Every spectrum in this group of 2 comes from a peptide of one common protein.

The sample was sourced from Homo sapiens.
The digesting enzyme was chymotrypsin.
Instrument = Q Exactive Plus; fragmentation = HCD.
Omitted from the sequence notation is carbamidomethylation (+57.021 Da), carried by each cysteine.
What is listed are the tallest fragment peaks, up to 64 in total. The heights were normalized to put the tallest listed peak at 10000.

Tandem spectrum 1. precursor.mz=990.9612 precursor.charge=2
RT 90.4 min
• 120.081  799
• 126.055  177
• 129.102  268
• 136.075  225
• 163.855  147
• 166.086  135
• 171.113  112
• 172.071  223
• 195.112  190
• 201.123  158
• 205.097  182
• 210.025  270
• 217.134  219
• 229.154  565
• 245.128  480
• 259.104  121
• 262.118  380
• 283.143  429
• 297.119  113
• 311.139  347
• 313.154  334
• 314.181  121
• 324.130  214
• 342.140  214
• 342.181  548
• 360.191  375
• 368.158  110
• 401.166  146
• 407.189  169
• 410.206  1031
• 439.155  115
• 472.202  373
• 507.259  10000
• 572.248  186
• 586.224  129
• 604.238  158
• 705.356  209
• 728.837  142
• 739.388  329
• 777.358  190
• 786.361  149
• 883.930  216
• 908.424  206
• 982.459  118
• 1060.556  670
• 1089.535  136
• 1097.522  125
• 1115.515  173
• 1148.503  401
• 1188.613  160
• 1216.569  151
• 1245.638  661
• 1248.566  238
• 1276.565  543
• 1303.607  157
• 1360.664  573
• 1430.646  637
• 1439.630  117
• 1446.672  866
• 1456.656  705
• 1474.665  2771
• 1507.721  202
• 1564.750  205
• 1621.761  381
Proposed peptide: GNSTGGFDGQARQPTPPFF (prob. 0.99)
Fragment annotation: 166.09 (y1); 313.15 (y2); 410.21 (y3); 507.26 (y4); 705.36 (y6); 1060.56 (y9); 1188.61 (y10); 1245.64 (y11); 1360.66 (y12); 1507.72 (y13); 1564.75 (y14); 1621.76 (y15); 172.07 (b2); 259.10 (b3); 1148.50 (b12); 1276.57 (b13); 1474.67 (b15); 786.36 (b16^2); 908.42 (b18^2); 342.14 (b4-H2O); 604.24 (b7-NH3); 1456.66 (b15-H2O); 728.84 (b15-H2O^2); 777.36 (b16-H2O^2); 1248.57 (a13); 1446.67 (a15); 195.11 (int(PP)); 205.10 (int(GF)); 217.13 (int(PF-CO)); 245.13 (int(PF)); 262.12 (int(GGF)); 342.18 (int(PPF)); 120.08 (immonium F)

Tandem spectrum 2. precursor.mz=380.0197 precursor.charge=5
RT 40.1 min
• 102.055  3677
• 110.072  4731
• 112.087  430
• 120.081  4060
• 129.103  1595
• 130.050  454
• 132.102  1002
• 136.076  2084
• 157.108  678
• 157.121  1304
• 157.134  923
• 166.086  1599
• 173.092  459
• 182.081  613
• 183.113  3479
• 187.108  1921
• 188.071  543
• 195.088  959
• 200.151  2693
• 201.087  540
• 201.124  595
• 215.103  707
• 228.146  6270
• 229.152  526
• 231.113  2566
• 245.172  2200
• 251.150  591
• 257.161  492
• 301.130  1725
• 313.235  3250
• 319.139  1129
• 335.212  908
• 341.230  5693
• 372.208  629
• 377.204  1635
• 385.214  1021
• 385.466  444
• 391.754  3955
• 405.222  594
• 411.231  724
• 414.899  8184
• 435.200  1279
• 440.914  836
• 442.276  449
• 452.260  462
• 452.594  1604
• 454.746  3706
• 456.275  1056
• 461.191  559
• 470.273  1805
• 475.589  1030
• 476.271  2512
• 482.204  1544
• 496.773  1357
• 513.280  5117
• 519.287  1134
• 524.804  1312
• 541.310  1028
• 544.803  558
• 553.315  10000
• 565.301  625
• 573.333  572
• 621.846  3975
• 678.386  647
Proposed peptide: RAIEALHGHELRPGRAL (prob. 0.99)
Fragment annotation: 132.10 (y1); 257.16 (y5^2); 335.21 (y6^2); 391.75 (y7^2); 456.28 (y8^2); 524.80 (y9^2); 553.32 (y10^2); 621.85 (y11^2); 414.90 (y11^3); 678.39 (y12^2); 452.59 (y12^3); 476.27 (y13^3); 519.29 (y14^3); 228.15 (b2); 341.23 (b3); 470.27 (b4); 541.31 (b5); 513.28 (b14^3); 544.80 (y10-NH3^2); 452.26 (b4-H2O); 200.15 (a2); 313.24 (a3); 442.28 (a4); 173.09 (int(EA-CO)); 195.09 (int(HG)); 201.09 (int(EA)); 251.15 (int(LH)); 461.19 (int(HGHE)); 102.06 (immonium E); 110.07 (immonium H); 112.09 (immonium R-NH3)

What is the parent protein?
RNA-binding protein 14 (RBM14, Q96PK6).

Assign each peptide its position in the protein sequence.
RAIEALHGHELRPGRAL (50-66), GNSTGGFDGQARQPTPPFF (192-210).

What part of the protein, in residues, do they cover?
5% (36 of 669 residues).